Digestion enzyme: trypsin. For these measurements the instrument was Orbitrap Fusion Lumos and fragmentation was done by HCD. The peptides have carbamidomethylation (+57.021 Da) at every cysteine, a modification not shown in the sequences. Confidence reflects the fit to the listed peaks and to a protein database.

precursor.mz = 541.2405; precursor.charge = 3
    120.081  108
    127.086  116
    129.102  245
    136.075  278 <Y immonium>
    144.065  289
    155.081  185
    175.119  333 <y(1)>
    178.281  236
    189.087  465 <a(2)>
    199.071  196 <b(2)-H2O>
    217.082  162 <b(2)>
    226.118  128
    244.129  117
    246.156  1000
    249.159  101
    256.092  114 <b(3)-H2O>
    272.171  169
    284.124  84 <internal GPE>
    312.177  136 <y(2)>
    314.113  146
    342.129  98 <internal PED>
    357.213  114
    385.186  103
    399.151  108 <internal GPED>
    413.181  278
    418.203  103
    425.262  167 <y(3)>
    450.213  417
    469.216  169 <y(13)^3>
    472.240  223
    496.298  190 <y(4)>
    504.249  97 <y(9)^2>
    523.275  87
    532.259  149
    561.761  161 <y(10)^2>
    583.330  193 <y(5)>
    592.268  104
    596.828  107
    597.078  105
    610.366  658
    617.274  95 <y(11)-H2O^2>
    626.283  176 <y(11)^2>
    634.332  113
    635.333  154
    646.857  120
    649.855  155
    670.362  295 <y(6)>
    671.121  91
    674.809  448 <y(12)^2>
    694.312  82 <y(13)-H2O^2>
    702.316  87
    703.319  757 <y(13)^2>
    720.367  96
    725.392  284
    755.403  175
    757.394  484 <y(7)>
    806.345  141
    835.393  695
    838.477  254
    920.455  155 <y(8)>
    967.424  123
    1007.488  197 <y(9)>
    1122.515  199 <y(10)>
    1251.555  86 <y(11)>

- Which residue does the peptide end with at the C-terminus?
  The residue is arginine (R).

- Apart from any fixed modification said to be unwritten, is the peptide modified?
  Negative.

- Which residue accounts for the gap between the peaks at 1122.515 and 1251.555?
  The step is 129.040; glutamate (E) has residue mass 129.043 and matches it.

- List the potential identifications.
  DTGPEDSYSSSAIHR [99%]